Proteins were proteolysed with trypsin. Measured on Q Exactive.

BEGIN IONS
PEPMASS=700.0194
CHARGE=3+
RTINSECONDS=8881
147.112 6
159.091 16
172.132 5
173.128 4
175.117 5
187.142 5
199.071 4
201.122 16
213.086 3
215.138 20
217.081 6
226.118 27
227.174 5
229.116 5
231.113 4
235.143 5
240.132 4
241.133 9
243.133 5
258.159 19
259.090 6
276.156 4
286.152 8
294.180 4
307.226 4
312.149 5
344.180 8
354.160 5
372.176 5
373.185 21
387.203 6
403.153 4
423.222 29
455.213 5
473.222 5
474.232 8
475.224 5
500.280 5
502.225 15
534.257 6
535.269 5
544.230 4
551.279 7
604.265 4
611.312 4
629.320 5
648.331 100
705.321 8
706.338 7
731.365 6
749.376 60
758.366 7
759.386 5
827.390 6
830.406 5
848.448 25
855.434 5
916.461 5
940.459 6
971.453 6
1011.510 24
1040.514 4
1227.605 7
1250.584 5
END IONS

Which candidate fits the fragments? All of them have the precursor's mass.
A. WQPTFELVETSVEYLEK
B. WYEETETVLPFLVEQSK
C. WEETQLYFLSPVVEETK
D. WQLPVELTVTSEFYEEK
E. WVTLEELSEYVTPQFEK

Choice E (WVTLEELSEYVTPQFEK). Compare the matched b and y ions: 2 for A, 1 for B, 1 for C, 2 for D and 14 for E.

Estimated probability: 99%
Fragment annotation: 147.112 y1, 159.091 immonium W, 173.128 VT-CO internal, 187.142 TL-CO internal, 199.071 SE-H2O internal, 201.122 VT internal, 215.138 TL internal, 217.081 SE internal, 226.118 PQ internal, 243.133 LE internal, 258.159 a2, 259.090 EE internal, 276.156 y2, 286.152 b2, 344.180 TLE internal, 372.176 LEE internal, 373.185 PQF internal, 387.203 b3, 423.222 y3, 473.222 TLEE internal, 474.232 TPQF internal, 500.280 b4, 502.225 PQFE internal, 534.257 y4-NH3, 551.279 y4, 611.312 b5-H2O, 629.320 b5, 648.331 y5, 731.365 y6-H2O, 749.376 y6, 758.366 b6, 848.448 y7, 940.459 b8-H2O, 1011.510 y8, 1250.584 b10